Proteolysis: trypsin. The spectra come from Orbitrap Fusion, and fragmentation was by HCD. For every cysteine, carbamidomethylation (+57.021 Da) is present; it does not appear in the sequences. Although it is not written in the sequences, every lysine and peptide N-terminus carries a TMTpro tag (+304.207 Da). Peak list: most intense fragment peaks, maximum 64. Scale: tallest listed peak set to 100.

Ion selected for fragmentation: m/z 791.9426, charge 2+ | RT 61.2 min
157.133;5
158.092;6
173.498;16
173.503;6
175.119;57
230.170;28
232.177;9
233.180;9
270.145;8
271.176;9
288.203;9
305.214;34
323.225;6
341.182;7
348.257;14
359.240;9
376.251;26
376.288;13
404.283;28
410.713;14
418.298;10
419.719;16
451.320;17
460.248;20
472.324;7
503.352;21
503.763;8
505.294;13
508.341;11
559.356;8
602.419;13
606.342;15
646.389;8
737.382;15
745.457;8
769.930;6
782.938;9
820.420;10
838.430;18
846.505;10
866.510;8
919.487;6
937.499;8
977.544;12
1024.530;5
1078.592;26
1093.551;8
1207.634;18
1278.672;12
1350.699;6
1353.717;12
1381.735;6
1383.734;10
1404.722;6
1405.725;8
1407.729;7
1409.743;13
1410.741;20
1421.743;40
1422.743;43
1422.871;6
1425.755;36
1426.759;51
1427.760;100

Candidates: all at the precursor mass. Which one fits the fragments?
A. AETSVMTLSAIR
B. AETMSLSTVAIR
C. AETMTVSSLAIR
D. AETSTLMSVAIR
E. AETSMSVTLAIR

Choice C (AETMTVSSLAIR). The b and y ion matches total 11 for A, 15 for B, 18 for C, 9 for D and 10 for E.

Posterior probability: 99%
Matched peaks: 175.119 y1, 305.214 cleaved tag, 1078.592 y10, 376.251 b1, 1207.634 y11, 838.430 b5, 737.382 b4, 606.342 b3, 348.257 a1, 505.294 b2, 977.544 y9, 846.505 y8, 820.420 b5-H2O, 271.176 y2-NH3, 288.203 y2, 359.240 y3, 782.938 precursor-H2O^2+, 1093.551 b8-H2O, 646.389 y6, 559.356 y5, 745.457 y7, 937.499 b6, 472.324 y4, 919.487 b6-H2O, 158.092 y1-NH3, 1024.530 b7